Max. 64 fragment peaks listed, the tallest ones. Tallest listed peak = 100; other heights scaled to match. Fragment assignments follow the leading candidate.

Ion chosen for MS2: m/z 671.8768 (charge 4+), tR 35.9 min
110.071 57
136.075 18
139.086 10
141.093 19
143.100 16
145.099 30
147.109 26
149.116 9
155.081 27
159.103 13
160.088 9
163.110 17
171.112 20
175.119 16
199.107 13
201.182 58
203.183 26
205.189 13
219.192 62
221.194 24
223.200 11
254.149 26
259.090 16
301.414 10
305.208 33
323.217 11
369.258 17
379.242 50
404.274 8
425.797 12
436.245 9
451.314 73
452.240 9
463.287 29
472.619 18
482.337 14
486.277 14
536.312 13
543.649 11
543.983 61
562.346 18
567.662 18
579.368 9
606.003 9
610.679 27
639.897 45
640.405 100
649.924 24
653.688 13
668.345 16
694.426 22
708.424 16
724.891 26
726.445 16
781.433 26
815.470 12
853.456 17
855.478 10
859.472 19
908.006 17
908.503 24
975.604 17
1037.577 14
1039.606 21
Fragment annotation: {"451.314": "y1 +K[iTRAQ8plex]", "579.368": "y2 +Q", "726.445": "y3 +F", "855.478": "y4 +E", "369.258": "b1^2 +[iTRAQ8plex]-K[iTRAQ8plex]", "425.797": "b2^2 +L", "482.337": "b3^2 +I", "639.897": "b6^2 +EEG", "708.424": "b7^2 +H", "472.619": "b7^3", "815.470": "b9^2 +VD", "543.983": "b9^3", "567.662": "b10^3 +A", "610.679": "b11^3 +E", "653.688": "b12^3 +E", "562.346": "y2-17", "110.071": "imm(H)", "305.208": "intact tag"}
Assignment: [iTRAQ8plex]-K[iTRAQ8plex]LIEEGHVDAEEFQK[iTRAQ8plex], 99%
PTMs: an iTRAQ 8-plex tag on the N-terminus, an iTRAQ 8-plex tag on K1 and an iTRAQ 8-plex tag on K15; Elemental formula: C99[13C]21H194N29[15N]3O36; Bonds covered: 11 of 14; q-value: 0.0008; Species: Penaeus vannamei; Stretches of unproven order: E4-G6, V8-D9

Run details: Taxonomy: Penaeus vannamei. Recorded for this sample: material: hepatopancreas; treatment: white spot syndrome virus infection; time: 12 h post infection. Digest: trypsin. Tandem mass spectra were obtained on Q Exactive HF.